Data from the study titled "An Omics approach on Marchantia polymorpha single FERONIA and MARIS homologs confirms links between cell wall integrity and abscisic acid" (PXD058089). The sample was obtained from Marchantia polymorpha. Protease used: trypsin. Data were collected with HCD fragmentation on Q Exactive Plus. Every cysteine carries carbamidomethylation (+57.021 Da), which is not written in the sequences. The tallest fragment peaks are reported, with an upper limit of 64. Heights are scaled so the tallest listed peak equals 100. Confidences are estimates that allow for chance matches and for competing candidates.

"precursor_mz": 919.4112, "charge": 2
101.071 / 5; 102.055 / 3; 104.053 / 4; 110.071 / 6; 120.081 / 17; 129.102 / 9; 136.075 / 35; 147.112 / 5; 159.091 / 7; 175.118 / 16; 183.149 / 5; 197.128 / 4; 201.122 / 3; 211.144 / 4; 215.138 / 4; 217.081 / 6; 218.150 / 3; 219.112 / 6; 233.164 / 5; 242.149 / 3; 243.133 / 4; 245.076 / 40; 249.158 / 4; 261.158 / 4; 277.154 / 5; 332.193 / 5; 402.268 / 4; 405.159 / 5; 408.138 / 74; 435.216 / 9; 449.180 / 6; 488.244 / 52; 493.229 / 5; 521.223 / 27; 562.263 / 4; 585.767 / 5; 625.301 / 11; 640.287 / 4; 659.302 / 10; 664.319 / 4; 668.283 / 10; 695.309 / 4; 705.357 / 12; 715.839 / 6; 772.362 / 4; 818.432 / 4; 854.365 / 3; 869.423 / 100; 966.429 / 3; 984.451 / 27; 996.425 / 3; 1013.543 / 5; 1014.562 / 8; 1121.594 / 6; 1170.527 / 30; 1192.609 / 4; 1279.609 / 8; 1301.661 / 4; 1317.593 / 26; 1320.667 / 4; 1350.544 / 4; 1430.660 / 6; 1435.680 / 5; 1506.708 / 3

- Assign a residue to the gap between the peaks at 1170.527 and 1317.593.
  For a gap of 147.066, the match is phenylalanine (F), with residue mass 147.068.

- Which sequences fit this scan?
  DEYLFWDPFHPTDR
Assignment confidence: very strong

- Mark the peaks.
  102.055 [imm(E)]; 110.071 [imm(H)]; 120.081 [imm(F)]; 136.075 [imm(Y)]; 159.091 [imm(W)]; 175.118 [y(1)]; 217.081 [a(2)]; 233.164 [internal LF-CO]; 245.076 [b(2)]; 249.158 [internal YL-CO]; 261.158 [internal LF]; 277.154 [internal YL]; 408.138 [b(3)]; 435.216 [y(7)^2+]; 449.180 [internal FWD]; 488.244 [y(4)]; 493.229 [a(4)]; 521.223 [b(4)]; 562.263 [internal LFWD]; 585.767 [y(9)^2+]; 625.301 [y(5)]; 659.302 [y(10)^2+]; 668.283 [b(5)]; 695.309 [internal PFHPTD]; 715.839 [y(11)^2+]; 854.365 [b(6)]; 869.423 [y(7)]; 966.429 [y(8)-H2O]; 984.451 [y(8)]; 1170.527 [y(9)]; 1317.593 [y(10)]
Probable co-eluting peptide: WAM[Oxidation]LGAAGFVLPEAFNK/2 at m/z 919.47, with 147.112 [y(1)]; 405.159 [b(3)]; 705.357 [y(6)]; 818.432 [y(7)]; 1121.594 [y(10)]